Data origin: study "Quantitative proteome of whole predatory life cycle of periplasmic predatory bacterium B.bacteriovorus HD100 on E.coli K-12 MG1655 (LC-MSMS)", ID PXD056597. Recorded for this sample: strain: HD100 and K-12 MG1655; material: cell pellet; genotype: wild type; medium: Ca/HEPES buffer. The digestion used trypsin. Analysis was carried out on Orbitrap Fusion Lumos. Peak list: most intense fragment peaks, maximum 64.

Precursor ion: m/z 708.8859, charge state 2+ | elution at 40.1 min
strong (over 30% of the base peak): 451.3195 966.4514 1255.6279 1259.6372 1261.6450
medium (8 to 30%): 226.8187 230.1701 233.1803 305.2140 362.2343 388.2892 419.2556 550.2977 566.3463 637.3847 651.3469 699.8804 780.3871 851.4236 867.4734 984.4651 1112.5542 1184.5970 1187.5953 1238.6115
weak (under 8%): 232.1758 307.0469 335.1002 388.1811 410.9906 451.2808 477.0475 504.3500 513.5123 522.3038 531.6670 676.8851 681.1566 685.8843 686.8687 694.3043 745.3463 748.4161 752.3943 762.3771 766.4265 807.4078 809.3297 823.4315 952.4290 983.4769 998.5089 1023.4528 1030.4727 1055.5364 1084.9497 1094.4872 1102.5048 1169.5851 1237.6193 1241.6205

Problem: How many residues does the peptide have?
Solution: Number of residues: 8.

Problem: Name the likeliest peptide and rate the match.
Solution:
  (tmtpro)-GGMTEADK(tmtpro) (high, 99%)

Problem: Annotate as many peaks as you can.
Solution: 305.21 tag ion; 362.23 b1; 419.26 b2; 451.32 y1; 522.30 a3; 550.30 b3; 566.35 y2; 637.38 y3; 651.35 b4; 699.88 precursor-H2O++; 748.42 y4-H2O; 752.39 a5; 762.38 b5-H2O; 766.43 y4; 780.39 b5; 823.43 a6; 851.42 b6; 867.47 y5; 966.45 b7; 998.51 y6; 1055.54 y7

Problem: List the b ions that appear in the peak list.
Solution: b1, b2, b3, b4, b5, b6 and b7.

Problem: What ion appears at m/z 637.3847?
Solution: It is y3 at m/z 637.3847: the last 3 residues (ADK), charge 1+.

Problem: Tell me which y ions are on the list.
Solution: y1, y2, y3, y4, y5, y6 and y7.

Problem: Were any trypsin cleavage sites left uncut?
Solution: None.